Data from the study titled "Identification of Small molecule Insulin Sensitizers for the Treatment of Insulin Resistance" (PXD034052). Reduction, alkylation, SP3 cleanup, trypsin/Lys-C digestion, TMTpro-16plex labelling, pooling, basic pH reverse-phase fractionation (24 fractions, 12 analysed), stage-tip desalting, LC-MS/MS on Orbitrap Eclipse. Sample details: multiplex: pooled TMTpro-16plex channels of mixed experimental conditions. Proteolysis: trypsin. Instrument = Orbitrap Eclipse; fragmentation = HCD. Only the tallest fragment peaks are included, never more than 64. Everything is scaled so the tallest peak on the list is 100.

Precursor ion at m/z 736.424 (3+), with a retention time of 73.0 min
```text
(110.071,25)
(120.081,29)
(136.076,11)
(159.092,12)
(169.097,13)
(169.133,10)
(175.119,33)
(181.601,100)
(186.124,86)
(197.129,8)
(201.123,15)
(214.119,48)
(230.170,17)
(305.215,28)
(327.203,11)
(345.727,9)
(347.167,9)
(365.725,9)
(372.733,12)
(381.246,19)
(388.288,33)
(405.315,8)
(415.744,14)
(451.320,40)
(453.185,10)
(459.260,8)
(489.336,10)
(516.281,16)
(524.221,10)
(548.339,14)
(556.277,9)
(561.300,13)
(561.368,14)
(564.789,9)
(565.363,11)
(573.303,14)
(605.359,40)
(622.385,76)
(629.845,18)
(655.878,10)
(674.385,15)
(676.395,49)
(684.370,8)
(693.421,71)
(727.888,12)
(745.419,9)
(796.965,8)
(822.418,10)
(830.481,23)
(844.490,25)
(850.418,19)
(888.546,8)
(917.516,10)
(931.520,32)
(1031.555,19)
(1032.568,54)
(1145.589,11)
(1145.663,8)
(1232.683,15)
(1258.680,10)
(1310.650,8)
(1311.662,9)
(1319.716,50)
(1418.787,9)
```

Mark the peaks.
y1: 175.119
tag ion: 305.215
y3: 347.167
y5: 561.300
b3: 561.368
internal-GK(+304.21)D: 605.359
y6: 674.385
b4: 676.395
y8: 844.490
b6: 888.546
y9: 931.520
y10: 1032.568
y11: 1145.663
y12: 1232.683
y13: 1319.716
y14: 1418.787

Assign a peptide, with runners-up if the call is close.
AGK(+304.21)DLVSSLTSGLLTIGDR (0.99)

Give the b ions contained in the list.
b3, b4 and b6.

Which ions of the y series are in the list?
y1, y3, y5, y6, y8, y9, y10, y11, y12, y13 and y14.

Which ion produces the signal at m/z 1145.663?
m/z 1145.663 = y11; the last 11 residues (LTSGLLTIGDR), charge 1+.